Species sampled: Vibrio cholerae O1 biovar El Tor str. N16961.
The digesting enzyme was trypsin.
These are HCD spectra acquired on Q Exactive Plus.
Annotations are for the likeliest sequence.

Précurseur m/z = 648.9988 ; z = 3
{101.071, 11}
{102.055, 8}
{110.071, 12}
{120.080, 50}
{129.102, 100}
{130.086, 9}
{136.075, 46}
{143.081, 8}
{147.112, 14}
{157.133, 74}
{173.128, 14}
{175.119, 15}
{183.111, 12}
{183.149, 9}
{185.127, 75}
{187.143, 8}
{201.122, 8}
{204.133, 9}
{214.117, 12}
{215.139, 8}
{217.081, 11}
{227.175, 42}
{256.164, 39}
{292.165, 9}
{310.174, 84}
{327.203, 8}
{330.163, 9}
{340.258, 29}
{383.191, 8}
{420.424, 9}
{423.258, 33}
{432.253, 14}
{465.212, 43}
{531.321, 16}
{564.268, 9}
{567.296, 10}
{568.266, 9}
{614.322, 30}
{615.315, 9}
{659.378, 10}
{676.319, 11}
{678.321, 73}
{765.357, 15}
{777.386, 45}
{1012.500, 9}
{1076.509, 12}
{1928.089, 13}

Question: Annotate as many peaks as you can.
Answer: y_1 +K 147.112 | y_2 +G 204.133 | y_4 +NM(ox) 465.212 | y_6 +NV 678.321 | y_7 +V 777.386 | y_10 +GNQ 1076.509 | b_2 +AL 185.127 | b_3 +A 256.164 | b_4 +A 327.203 | y_1-18 129.102 | y_1-17 130.086 | y_6-64 614.322 | a_2 157.133 | internal-SEL 330.163 | immonium Q 101.071 | immonium E 102.055

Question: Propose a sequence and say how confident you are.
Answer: ALAASELNVGNQVNVNM(ox)GK - confident

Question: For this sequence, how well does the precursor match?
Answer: From the calculated m/z, 648.9984, an error of +0.6 ppm follows.